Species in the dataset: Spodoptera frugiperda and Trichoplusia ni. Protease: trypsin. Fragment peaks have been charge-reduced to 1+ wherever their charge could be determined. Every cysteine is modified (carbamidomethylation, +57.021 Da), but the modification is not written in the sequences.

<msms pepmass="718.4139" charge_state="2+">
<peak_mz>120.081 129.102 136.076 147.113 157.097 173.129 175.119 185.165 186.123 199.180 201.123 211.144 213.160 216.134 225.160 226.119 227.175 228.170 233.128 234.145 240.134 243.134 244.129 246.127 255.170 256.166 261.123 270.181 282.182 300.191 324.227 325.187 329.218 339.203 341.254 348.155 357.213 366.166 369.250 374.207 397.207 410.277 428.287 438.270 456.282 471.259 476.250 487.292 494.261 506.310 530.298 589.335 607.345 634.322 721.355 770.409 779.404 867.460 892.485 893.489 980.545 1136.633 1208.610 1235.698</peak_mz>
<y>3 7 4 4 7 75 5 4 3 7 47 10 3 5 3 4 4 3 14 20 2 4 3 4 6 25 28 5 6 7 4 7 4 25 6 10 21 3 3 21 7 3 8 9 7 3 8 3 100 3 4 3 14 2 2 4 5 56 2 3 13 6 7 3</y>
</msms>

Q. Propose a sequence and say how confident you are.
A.
1. SIVGVIPYLPYSK, confident

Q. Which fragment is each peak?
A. 147.113 (y1); 234.145 (y2); 397.207 (y3); 494.261 (y4); 607.345 (y5); 770.409 (y6); 867.460 (y7); 980.545 (y8); 1136.633 (y10); 1235.698 (y11); 201.123 (b2); 300.191 (b3); 357.213 (b4); 456.282 (b5); 129.102 (y1-H2O); 216.134 (y2-H2O); 476.250 (y4-H2O); 589.335 (y5-H2O); 282.182 (b3-H2O); 339.203 (b4-H2O); 438.270 (b5-H2O); 173.129 (a2); 329.218 (a4); 428.287 (a5); 157.097 (internal VG); 185.165 (internal IV-CO); 211.144 (internal IP); 213.160 (internal IV); 233.128 (internal PY-CO); 256.166 (internal VGV); 261.123 (internal PY); 270.181 (internal IVG); 348.155 (internal PYS); 369.250 (internal IVGV); 374.207 (internal IPY); 471.259 (internal PYLP); 487.292 (internal IPYL); 634.322 (internal PYLPY); 721.355 (internal PYLPYS); 136.076 (imm. Y)

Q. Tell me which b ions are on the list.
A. b2, b3, b4 and b5.

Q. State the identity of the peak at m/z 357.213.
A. You are looking at b4 at m/z 357.213, which corresponds to the first 4 residues (SIVG), charge 1+.

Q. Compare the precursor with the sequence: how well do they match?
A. Using the theoretical m/z of 718.4134, one obtains an error of +0.7 ppm.

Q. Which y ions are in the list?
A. y1, y2, y3, y4, y5, y6, y7, y8, y10 and y11.